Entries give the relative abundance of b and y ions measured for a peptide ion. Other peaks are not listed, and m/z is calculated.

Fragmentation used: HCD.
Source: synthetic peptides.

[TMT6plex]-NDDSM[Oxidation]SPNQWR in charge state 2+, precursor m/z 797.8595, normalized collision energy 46
[175.119]=72(y1) [344.213]=33(b1) [361.198]=19(y2) [459.240]=61(b2) [489.257]=10(y3) [574.267]=100(b3)
[603.300]=4(y4) [661.299]=46(b4) [700.353]=64(y5) [787.385]=22(y6) [808.334]=3(b5) [895.366]=3(b6)

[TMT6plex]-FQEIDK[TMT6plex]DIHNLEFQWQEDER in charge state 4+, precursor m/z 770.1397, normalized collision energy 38
[175.119]=13(y1) [304.162]=35(y2) [377.239]=7(b1) [419.188]=4(y3) [505.297]=3(b2) [528.964]=25(b9^3+)
[548.231]=7(y4) [566.979]=45(b10^3+) [604.673]=15(b11^3+) [610.358]=5(b6^2+) [634.340]=10(b3) [647.688]=20(b12^3+)
[667.871]=100(b7^2+) [676.290]=13(y5) [696.710]=4(b13^3+) [724.414]=53(b8^2+) [792.943]=13(b9^2+) [849.964]=8(b10^2+)
[862.369]=22(y6) [906.506]=4(b11^2+) [971.028]=9(b12^2+) [990.428]=8(y7) [1044.562]=3(b13^2+) [1108.591]=3(b14^2+)
[1137.496]=14(y8) [1266.539]=9(y9) [1379.623]=3(y10)

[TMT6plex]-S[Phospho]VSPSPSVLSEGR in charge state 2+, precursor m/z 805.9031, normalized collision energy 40
[175.119]=61(y1) [232.140]=100(y2) [361.183]=15(y3) [397.169]=39(b1) [422.730]=6(y8^2+) [448.215]=23(y4)
[496.237]=2(b2) [561.299]=22(y5) [583.269]=6(b3) [660.367]=11(y6) [747.400]=9(y7) [767.354]=10(b5)
[844.452]=39(y8) [931.484]=14(y9) [1028.537]=57(y10) [1115.569]=36(y11) [1214.638]=19(y12)

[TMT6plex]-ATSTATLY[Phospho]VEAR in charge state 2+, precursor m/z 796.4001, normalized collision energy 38
[175.119]=71(y1) [246.156]=100(y2) [301.207]=58(b1) [375.199]=11(y3) [402.255]=30(b2) [474.267]=8(y4)
[489.287]=19(b3) [590.335]=21(b4) [661.372]=33(b5) [717.297]=6(y5) [762.419]=41(b6) [830.381]=5(y6)
[875.504]=31(b7) [931.428]=16(y7) [1002.466]=17(y8) [1103.513]=8(y9) [1118.533]=17(b8) [1190.545]=14(y10)
[1217.602]=8(b9) [1291.593]=22(y11) [1346.644]=11(b10)

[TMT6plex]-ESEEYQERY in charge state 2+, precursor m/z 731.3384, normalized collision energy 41
[182.081]=5(y1) [338.182]=21(y2) [359.213]=19(b1) [446.245]=13(b2) [467.225]=3(y3) [575.287]=38(b3)
[595.283]=16(y4) [640.801]=5(b8^2+) [704.330]=100(b4) [758.347]=20(y5) [867.393]=34(b5) [887.389]=15(y6)
[995.452]=17(b6) [1016.432]=4(y7) [1103.464]=21(y8) [1124.495]=18(b7)

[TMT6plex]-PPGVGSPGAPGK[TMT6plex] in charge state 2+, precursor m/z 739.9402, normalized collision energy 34
[327.223]=8(b1) [376.276]=16(y1) [433.297]=3(y2) [481.297]=12(b3) [530.350]=100(y3) [576.832]=2(y11^2+)
[580.366]=25(b4) [601.387]=9(y4) [637.387]=12(b5) [658.409]=5(y5) [724.419]=35(b6) [755.461]=64(y6)
[842.493]=8(y7) [878.493]=8(b8) [899.515]=24(y8) [949.530]=31(b9) [998.583]=4(y9) [1055.605]=6(y10)
[1103.605]=2(b11) [1152.657]=25(y11)

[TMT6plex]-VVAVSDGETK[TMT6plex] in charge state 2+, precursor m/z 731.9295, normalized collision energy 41
[329.239]=100(b1) [376.276]=53(y1) [428.307]=75(b2) [477.323]=37(y2) [499.344]=97(b3) [598.413]=30(b4)
[663.387]=78(y4) [685.445]=6(b5) [778.414]=20(y5) [800.472]=23(b6) [865.446]=41(y6) [964.515]=25(y7)
[986.536]=9(b8) [1035.552]=26(y8) [1134.620]=29(y9)

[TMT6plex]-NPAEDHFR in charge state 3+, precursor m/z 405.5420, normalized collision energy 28
[175.119]=6(y1) [230.127]=15(y3^2+) [287.640]=11(y4^2+) [322.187]=13(y2) [344.213]=100(b1) [352.162]=2(y5^2+)
[436.206]=5(y7^2+) [441.266]=2(b2) [447.219]=3(b6^2+) [459.246]=24(y3) [512.303]=15(b3) [574.273]=18(y4)
[641.346]=6(b4) [703.316]=24(y5) [756.373]=8(b5) [774.353]=3(y6)

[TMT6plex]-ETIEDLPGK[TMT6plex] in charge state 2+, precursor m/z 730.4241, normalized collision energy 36
[359.213]=26(b1) [376.276]=12(y1) [433.297]=5(y2) [460.260]=23(b2) [530.350]=97(y3) [573.345]=13(b3)
[643.434]=65(y4) [702.387]=17(b4) [758.461]=14(y5) [817.414]=100(b5) [887.504]=13(y6) [930.498]=38(b6)
[1000.588]=7(y7) [1027.551]=2(b7) [1084.572]=2(b8) [1101.635]=11(y8)

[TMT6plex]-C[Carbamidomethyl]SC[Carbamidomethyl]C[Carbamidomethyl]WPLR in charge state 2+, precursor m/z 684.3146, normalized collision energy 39
[175.119]=100(y1) [288.203]=4(y2) [385.256]=39(y3) [390.201]=33(b1) [477.233]=19(b2) [571.335]=19(y4)
[637.264]=36(b3) [731.366]=8(y5) [797.294]=79(b4) [891.396]=7(y6) [978.428]=22(y7) [983.373]=27(b5)

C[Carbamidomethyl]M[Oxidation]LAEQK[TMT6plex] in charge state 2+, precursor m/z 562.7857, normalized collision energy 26
[308.073]=95(b2) [376.276]=52(y1) [421.157]=63(b3) [492.194]=42(b4) [504.334]=69(y2) [621.237]=18(b5)
[633.377]=100(y3) [704.414]=94(y4) [749.296]=6(b6) [817.498]=70(y5)

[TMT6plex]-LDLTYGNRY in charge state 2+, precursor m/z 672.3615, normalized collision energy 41
[182.081]=7(y1) [338.182]=5(y2) [343.254]=22(b1) [458.281]=100(b2) [509.247]=16(y4) [571.365]=44(b3)
[581.825]=8(b8^2+) [672.413]=61(b4) [773.358]=11(y6) [835.476]=12(b5) [886.442]=63(y7) [892.498]=19(b6)
[1001.469]=18(y8) [1006.541]=16(b7)

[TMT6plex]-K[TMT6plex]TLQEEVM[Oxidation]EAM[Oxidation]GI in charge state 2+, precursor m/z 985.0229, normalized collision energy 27
[336.159]=20(y3) [407.196]=8(y4) [536.238]=3(y5) [587.428]=6(b1) [594.355]=8(b6^2+) [643.890]=13(b7^2+)
[683.274]=9(y6) [688.476]=3(b2) [717.407]=19(b8^2+) [781.929]=57(b9^2+) [801.560]=5(b3) [817.447]=100(b10^2+)
[890.965]=77(b11^2+) [919.476]=31(b12^2+) [929.618]=7(b4) [1058.661]=6(b5) [1187.704]=9(b6) [1286.772]=16(b7)
[1433.807]=6(b8) [1562.850]=4(b9) [1633.887]=5(b10)